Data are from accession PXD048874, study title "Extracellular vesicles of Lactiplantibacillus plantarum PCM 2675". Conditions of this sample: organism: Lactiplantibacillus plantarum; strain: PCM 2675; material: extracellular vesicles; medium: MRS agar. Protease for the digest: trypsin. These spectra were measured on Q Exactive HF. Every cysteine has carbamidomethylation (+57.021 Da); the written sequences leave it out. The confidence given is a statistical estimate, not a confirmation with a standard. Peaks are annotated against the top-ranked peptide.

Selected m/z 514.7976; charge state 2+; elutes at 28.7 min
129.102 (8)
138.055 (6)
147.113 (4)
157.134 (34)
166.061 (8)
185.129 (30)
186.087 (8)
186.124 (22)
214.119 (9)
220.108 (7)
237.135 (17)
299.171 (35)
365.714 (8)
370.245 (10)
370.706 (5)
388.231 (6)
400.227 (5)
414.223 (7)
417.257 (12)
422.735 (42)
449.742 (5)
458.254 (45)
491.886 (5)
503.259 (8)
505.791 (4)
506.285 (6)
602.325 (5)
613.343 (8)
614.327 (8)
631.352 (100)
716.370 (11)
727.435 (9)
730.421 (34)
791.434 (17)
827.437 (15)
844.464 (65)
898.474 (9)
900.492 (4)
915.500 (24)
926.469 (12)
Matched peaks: 147.113 is y1 +K; 417.257 is y3 +NR; 631.352 is y5 +DV; 730.421 is y6 +V; 365.714 is y6 2+; 844.464 is y7 +N; 422.735 is y7 2+; 915.500 is y8 +A; 458.254 is y8 2+; 185.129 is b2 +LA; 299.171 is b3 +N; 129.102 is y1-H2O; 400.227 is y3-NH3; 613.343 is y5-H2O; 614.327 is y5-NH3; 827.437 is y7-NH3; 414.223 is y7-NH3 2+; 898.474 is y8-NH3; 449.742 is y8-NH3 2+; 157.134 is a2; 505.791 is precursor-H2O 2+; 506.285 is precursor-NH3 2+; 186.087 is internal-AN; 186.124 is internal-NV-CO; 214.119 is internal-NV
Proposed sequence: LANVDVNRK 0.99
PTMs: none; Formula: C43H77N15O14; Monoisotopic mass: 1027.5774 Da; Mass error: +3.1 ppm; Cleavages seen: 6 of 8; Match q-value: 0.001; Protein: Large ribosomal subunit protein bL20 (rplT, Q88WU6); Residues the ladder does not order: D5-V6, N7-R8